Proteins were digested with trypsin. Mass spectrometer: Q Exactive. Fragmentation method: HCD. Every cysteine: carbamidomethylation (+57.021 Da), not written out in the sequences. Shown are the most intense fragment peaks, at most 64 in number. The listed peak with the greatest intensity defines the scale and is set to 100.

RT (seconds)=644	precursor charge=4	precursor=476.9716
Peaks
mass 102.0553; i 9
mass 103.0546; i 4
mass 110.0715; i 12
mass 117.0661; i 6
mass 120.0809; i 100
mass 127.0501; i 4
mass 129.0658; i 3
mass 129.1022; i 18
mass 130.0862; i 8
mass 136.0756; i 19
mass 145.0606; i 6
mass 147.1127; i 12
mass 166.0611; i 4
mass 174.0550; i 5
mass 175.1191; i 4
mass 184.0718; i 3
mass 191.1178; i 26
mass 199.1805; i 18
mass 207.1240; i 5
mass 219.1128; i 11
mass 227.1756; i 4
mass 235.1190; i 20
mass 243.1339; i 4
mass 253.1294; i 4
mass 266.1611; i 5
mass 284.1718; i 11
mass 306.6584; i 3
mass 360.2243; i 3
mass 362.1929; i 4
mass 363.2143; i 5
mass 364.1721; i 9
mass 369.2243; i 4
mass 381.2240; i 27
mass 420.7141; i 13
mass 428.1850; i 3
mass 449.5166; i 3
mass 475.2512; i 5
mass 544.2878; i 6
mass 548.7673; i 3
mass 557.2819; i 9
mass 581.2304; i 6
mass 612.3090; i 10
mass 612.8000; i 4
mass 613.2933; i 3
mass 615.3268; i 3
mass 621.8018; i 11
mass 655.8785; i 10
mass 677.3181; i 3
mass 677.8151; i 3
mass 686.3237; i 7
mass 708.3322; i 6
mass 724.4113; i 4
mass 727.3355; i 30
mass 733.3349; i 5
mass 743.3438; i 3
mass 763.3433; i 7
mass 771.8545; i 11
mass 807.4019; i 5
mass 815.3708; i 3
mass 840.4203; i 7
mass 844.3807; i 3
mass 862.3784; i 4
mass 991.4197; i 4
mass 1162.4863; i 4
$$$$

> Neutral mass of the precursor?
Multiplying (m/z − 1.00728) by 4 gives a neutral mass of 1903.857 Da.

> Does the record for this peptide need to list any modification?
None.

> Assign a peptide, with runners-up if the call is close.
- FAGSGNEENRNNAYPHK (0.99)

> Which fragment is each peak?
- 102.06: imm(E)
- 110.07: imm(H)
- 117.07: internal GS-CO
- 120.08: imm(F)
- 127.05: internal GS-H2O
- 129.07: internal AG
- 129.10: y1-H2O
- 130.09: y1-NH3
- 136.08: imm(Y)
- 145.06: internal GS
- 147.11: y1
- 191.12: y3²⁺
- 207.12: internal PH-CO
- 219.11: b2
- 235.12: internal PH
- 266.16: y2-H2O
- 284.17: y2
- 363.21: y3-H2O
- 381.22: y3
- 544.29: y4
- 548.77: y9-NH3²⁺
- 557.28: y9²⁺
- 612.80: y10-H2O²⁺
- 613.29: y10-NH3²⁺
- 615.33: y5
- 621.80: y10²⁺
- 677.32: y11-H2O²⁺
- 677.82: y11-NH3²⁺
- 686.32: y11²⁺
- 743.34: y12²⁺
- 763.34: y13-NH3²⁺
- 771.85: y13²⁺
- 815.37: y14²⁺

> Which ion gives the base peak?
m/z 120.0809 is due to imm(F), that is, the immonium ion of phenylalanine.